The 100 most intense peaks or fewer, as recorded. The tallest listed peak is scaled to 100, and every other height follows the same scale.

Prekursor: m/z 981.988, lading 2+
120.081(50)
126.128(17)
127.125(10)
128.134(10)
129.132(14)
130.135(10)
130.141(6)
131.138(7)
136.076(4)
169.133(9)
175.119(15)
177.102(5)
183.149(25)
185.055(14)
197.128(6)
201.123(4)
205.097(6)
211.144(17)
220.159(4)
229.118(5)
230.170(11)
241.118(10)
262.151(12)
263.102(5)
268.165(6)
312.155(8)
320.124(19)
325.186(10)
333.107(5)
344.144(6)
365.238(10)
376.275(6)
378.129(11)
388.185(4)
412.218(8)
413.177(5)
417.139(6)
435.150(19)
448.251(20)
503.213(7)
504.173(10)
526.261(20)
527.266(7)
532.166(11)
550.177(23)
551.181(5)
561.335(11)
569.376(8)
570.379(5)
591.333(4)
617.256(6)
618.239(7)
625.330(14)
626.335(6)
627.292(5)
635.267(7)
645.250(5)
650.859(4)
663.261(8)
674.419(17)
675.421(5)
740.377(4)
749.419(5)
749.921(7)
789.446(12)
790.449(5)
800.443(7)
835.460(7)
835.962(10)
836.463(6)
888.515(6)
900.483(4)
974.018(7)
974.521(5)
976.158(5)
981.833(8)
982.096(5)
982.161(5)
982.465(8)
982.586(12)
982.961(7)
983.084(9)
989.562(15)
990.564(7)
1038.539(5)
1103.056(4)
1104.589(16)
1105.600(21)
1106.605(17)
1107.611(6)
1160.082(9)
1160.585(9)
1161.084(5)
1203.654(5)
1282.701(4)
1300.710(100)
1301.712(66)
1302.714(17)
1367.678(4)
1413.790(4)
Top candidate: DGFDDLPVDTVDIISVSR (99%)
PTMs: none
Molecular formula: C85H135N21O32
Calculated mass: 1961.9582 Da
Bonds covered: 14 of 17
Source protein: Peptidyl-prolyl cis-trans isomerase (DQK91_15620, A0A6P1ZEP9)
Protein's organism: Oceanidesulfovibrio marinus
Neutral mass: 1961.961 Da
Annotation: 120.081 immonium F, 126.128 tag reporter, 127.125 tag reporter, 128.134 tag reporter, 129.132 tag reporter, 130.135 tag reporter, 130.141 tag reporter, 131.138 tag reporter, 169.133 internal PV-CO, 175.119 y1, 177.102 internal GF-CO, 183.149 internal LP-CO, 197.128 internal PV, 201.123 internal TV, 205.097 internal GF, 211.144 internal LP, 229.118 internal DL, 262.151 y2, 263.102 internal FD, 312.155 internal PVD, 320.124 b3, 344.144 internal DDL, 378.129 internal FDD, 417.139 b4-H2O, 435.150 b4, 448.251 y4, 532.166 b5-H2O, 550.177 b5, 551.181 b5 isotope, 561.335 y5, 635.267 a6, 645.250 b6-H2O, 650.859 y12 2+, 663.261 b6, 674.419 y6, 675.421 y6 isotope, 789.446 y7, 790.449 y7 isotope, 888.515 y8, 989.562 y9, 990.564 y9 isotope, 1104.589 y10, 1105.600 y10 isotope, 1106.605 y10 2nd isotope, 1107.611 y10 3rd isotope, 1203.654 y11, 1282.701 y12-H2O, 1300.710 y12, 1301.712 y12 isotope, 1302.714 y12 2nd isotope, 1413.790 y13

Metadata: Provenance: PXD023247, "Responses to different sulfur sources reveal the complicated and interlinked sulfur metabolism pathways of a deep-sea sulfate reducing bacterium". The sample is from Oceanidesulfovibrio marinus. Sample details: run type: fraction series; strain: CS1; material: cells. Cleaved with trypsin. The instrument was Q Exactive Plus, and the fragmentation method was HCD.